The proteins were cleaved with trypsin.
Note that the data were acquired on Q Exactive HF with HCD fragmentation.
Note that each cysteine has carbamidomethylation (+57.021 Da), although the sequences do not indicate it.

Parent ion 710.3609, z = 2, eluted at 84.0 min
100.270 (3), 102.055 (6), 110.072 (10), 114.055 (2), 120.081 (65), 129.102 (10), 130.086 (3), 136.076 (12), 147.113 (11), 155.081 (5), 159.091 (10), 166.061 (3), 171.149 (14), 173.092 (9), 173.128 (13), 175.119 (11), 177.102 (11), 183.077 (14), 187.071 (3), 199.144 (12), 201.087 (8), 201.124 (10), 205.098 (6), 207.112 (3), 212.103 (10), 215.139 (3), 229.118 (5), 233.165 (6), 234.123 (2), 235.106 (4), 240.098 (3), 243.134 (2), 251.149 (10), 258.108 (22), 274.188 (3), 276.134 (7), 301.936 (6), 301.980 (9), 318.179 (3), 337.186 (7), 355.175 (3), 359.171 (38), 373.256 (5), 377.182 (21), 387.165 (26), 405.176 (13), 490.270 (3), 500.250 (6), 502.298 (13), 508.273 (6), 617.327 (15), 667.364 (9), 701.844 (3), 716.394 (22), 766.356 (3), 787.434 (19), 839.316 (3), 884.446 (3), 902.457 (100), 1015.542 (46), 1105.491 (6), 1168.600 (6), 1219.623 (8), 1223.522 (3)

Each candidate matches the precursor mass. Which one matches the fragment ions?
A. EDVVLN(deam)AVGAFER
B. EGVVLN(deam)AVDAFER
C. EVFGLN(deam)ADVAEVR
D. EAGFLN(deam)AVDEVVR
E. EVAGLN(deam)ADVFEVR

EAGFLN(deam)AVDEVVR (D). b and y ions matched in the spectrum: 1 for A, 3 for B, 3 for C, 14 for D and 3 for E.

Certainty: very high, 99%
Ions assigned:
mz,ion
102.055,a1
120.081,Imm-F
171.149,int VV-CO
173.092,a2
175.119,y1
177.102,int GF-CO
183.077,b2-H2O
187.071,int N(deam)A
199.144,int VV
201.087,b2
201.124,int LN(deam)-CO
205.098,int GF
229.118,int LN(deam)
240.098,b3-H2O
258.108,b3
274.188,y2
276.134,int AGF
318.179,int GFL
373.256,y3
377.182,a4
387.165,b4-H2O
405.176,b4
500.250,b5-H2O
502.298,y4
508.273,y9²⁺
617.327,y5
701.844,p-NH3²⁺
716.394,y6
787.434,y7
884.446,y8-H2O
902.457,y8
1015.542,y9
1219.623,y11